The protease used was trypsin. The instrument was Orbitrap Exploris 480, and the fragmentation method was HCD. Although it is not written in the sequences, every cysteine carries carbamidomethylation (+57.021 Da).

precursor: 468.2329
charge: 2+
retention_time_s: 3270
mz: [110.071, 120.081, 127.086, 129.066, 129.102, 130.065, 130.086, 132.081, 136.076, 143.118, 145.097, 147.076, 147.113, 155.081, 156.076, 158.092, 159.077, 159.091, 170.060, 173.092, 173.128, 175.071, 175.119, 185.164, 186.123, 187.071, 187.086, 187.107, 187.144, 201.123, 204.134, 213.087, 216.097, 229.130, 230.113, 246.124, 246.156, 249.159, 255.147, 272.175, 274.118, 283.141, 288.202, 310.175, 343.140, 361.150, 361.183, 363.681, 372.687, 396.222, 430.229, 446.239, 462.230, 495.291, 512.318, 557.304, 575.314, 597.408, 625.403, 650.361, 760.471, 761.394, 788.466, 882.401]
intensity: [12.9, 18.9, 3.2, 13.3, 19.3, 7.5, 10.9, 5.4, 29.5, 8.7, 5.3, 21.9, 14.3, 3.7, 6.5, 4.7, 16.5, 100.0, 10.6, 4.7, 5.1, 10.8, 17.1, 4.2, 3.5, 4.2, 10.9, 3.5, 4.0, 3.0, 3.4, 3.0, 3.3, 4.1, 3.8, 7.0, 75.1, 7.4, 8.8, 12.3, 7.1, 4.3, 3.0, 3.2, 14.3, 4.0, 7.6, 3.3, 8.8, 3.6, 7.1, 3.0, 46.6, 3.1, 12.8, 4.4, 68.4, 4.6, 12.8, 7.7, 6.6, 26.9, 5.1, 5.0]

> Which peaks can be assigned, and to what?
y1 (175.119), y2 (246.156), y3 (361.183), y4 (462.230), y5 (575.314), y6 (761.394), b2 (175.071), b3 (361.150), y1-NH3 (158.092), y2-NH3 (229.130), y5-H2O (557.304), y6-NH3++ (372.687), b3-H2O (343.140), a2 (147.076), internal-DA-CO (159.077), internal-DA (187.071), internal-SW-CO (246.124), internal-SW (274.118), imm W (159.091)

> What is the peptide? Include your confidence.
* SSWLTDAR	99%

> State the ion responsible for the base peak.
The peak at m/z 159.091 comes from imm W, that is, the immonium ion of tryptophan.